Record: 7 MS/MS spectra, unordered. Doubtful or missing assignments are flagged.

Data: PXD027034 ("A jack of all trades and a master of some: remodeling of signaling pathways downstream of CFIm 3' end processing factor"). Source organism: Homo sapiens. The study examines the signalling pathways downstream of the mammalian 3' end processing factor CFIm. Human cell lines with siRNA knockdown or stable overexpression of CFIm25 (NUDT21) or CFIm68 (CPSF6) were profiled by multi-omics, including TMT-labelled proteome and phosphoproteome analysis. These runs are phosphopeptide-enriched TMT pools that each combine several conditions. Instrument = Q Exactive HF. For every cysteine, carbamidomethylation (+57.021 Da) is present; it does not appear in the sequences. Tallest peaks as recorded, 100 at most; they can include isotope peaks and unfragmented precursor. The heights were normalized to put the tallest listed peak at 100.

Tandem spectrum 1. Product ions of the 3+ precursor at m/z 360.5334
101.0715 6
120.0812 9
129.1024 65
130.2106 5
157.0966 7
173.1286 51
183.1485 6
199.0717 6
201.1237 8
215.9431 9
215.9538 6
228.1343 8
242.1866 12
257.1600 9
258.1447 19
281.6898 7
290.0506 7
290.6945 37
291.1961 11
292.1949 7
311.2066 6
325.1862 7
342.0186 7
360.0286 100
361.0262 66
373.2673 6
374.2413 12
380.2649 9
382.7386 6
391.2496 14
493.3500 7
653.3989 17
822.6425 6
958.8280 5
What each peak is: nothing assigned
Call: none found

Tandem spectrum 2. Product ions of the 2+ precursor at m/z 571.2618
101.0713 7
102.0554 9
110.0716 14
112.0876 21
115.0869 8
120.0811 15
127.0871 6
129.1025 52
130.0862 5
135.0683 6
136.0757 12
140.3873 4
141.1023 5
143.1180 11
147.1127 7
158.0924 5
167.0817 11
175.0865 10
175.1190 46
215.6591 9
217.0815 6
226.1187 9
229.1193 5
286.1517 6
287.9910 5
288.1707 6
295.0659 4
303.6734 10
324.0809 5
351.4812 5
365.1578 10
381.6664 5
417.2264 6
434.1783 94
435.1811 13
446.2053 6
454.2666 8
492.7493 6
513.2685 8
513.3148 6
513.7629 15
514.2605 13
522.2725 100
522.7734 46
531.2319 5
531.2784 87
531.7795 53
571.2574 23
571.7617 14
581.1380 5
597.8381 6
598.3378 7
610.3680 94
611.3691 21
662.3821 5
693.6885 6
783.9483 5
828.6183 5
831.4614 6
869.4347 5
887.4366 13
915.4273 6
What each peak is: nothing assigned
Call: unassigned

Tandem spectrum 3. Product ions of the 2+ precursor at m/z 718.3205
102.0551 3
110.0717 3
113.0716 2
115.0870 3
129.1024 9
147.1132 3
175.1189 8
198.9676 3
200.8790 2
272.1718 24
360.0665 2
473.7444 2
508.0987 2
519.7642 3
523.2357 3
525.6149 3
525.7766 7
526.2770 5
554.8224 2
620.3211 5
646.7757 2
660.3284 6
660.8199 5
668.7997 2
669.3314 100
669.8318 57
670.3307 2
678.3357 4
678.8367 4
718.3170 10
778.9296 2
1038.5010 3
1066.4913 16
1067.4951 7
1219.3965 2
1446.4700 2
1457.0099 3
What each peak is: nothing assigned
Call: unknown

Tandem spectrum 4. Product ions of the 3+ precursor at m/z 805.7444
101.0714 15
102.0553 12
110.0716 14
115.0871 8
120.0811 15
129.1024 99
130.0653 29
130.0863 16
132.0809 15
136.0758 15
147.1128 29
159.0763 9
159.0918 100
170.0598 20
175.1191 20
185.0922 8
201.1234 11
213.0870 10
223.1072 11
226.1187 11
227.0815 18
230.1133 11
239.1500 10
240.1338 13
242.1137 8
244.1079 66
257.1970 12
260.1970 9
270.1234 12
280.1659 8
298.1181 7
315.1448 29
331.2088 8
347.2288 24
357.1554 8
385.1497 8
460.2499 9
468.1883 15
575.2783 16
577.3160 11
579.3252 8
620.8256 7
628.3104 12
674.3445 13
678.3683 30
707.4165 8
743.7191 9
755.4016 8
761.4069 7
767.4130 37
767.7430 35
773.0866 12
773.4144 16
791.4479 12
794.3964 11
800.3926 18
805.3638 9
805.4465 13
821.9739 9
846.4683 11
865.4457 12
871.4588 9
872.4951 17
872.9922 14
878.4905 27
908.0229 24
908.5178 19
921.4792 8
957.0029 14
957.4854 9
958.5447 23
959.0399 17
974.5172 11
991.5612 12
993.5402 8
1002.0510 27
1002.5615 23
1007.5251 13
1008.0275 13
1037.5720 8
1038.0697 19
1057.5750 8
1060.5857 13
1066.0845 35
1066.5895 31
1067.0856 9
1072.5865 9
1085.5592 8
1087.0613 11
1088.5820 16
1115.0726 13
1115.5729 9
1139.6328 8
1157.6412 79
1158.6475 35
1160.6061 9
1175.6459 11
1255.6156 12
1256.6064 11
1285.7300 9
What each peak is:
mz,ion
101.0714,imm Q
102.0553,imm E
129.1024,y(1)-H2O
130.0863,y(1)-NH3
147.1128,y(1)
159.0763,internal-AS
159.0918,imm W
201.1234,internal-IS
230.1133,internal-TQ
244.1079,b(2)
257.1970,internal-KK
260.1970,y(2)
315.1448,b(3)
347.2288,y(3)
577.3160,y(5)
579.3252,y(11)-H3PO4^2
620.8256,b(12)-NH3^2
628.3104,y(11)^2
678.3683,y(6)
707.4165,y(13)-H3PO4^2
743.7191,y(21)^3
773.0866,prec-H3PO4^3
773.4144,prec-H3PO4^3 isotope
791.4479,y(7)
821.9739,y(15)-H3PO4^2
872.4951,y(16)-H3PO4^2
872.9922,y(16)-H3PO4^2 isotope
878.4905,y(8)
908.0229,y(17)-H3PO4^2
908.5178,y(17)-H3PO4^2 isotope
921.4792,y(16)^2
957.0029,y(17)^2
958.5447,y(18)-H3PO4^2
959.0399,y(18)-H3PO4^2 isotope
991.5612,y(9)
1002.0510,y(19)-H3PO4^2
1002.5615,y(19)-H3PO4^2 isotope
1007.5251,y(18)^2
1008.0275,y(18)^2 isotope
1037.5720,y(20)-H3PO4^2
1038.0697,y(20)-H3PO4^2 isotope
1060.5857,y(10)-H3PO4
1066.0845,y(21)-H3PO4^2
1066.5895,y(21)-H3PO4^2 isotope
1067.0856,y(21)-H3PO4^2 2nd isotope
1115.0726,y(21)^2
1115.5729,y(21)^2 isotope
1157.6412,y(11)-H3PO4
1158.6475,y(11)-H3PO4 isotope
1160.6061,b(11)
1255.6156,y(11)
1256.6064,y(11) isotope
1285.7300,y(12)-H3PO4
Call: WGASTATTQKKPS[+79.9663]ISITTESLK
ID confidence: 0.95
Modified residues: phosphorylation on S13; Theoretical neutral mass: 2414.2094 Da; Backbone bonds with an ion: 15 of 21; Protein match: Apoptotic chromatin condensation inducer in the nucleus (ACIN1, Q9UKV3)

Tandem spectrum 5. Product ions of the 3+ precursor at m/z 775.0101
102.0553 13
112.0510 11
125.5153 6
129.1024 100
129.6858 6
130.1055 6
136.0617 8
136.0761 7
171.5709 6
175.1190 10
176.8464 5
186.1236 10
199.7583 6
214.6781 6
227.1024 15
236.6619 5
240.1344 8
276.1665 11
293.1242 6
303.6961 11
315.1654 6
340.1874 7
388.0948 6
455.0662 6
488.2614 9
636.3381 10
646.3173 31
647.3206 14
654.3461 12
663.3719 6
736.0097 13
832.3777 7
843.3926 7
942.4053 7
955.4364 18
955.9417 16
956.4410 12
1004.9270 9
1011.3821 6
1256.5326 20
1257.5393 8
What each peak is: nothing assigned
Call: unassigned

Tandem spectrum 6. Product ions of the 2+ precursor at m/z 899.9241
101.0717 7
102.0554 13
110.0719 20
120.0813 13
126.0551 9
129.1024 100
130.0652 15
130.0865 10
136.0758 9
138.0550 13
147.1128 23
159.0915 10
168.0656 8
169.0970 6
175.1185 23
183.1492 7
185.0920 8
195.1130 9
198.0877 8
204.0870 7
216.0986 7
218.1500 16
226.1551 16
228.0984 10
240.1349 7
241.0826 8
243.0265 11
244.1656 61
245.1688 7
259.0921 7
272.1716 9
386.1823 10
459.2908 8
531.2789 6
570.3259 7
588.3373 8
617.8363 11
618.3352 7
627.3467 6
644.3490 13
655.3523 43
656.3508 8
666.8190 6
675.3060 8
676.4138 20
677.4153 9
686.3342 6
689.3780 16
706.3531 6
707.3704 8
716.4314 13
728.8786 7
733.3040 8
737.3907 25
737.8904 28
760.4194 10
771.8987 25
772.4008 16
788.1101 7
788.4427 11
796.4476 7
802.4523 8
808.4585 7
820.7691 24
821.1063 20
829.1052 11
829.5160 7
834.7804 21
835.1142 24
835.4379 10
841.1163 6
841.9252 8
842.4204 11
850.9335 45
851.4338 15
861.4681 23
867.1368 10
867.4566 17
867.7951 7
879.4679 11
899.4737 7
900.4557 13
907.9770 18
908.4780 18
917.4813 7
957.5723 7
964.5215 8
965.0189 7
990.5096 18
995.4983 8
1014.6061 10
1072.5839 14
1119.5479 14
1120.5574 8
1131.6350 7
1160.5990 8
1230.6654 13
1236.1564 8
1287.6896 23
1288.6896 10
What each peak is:
mz,ion
101.0717,imm Q
102.0554,imm E
129.1024,y(1)-H2O
130.0865,y(1)-NH3
147.1128,y(1)
159.0915,imm W
198.0877,internal-GSA-H2O
216.0986,internal-GSA
218.1500,y(2)
228.0984,b(3)-H3PO4
459.2908,y(4)
570.3259,y(5)-H2O
588.3373,y(5)
644.3490,y(12)^2
716.4314,y(6)
728.8786,y(13)-NH3^2
737.3907,y(13)^2
737.8904,y(13)^2 isotope
771.8987,y(14)-H3PO4^2
772.4008,y(14)-H3PO4^2 isotope
829.5160,y(7)
850.9335,prec-H3PO4^2
851.4338,prec-H3PO4^2 isotope
957.5723,y(8)
1230.6654,y(11)
1287.6896,y(12)
1288.6896,y(12) isotope
Call: SAS[+79.9663]WGSADQLKEQIAK
ID confidence: 0.75
Could also be: S[+79.9663]ASWGSADQLKEQIAK, 0.20
Protein match: Glucocorticoid-induced transcript 1 protein (GLCCI1, Q86VQ1)

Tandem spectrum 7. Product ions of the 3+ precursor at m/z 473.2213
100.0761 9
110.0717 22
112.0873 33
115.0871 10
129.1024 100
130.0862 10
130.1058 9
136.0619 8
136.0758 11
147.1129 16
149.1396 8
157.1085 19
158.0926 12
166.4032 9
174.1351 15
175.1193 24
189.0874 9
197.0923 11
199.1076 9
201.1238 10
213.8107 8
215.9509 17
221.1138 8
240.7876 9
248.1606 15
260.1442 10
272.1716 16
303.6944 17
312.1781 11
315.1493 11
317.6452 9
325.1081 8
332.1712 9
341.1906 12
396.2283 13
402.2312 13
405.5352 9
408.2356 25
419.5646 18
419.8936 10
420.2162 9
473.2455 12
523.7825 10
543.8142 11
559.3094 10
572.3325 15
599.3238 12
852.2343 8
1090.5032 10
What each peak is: nothing assigned
Call: none found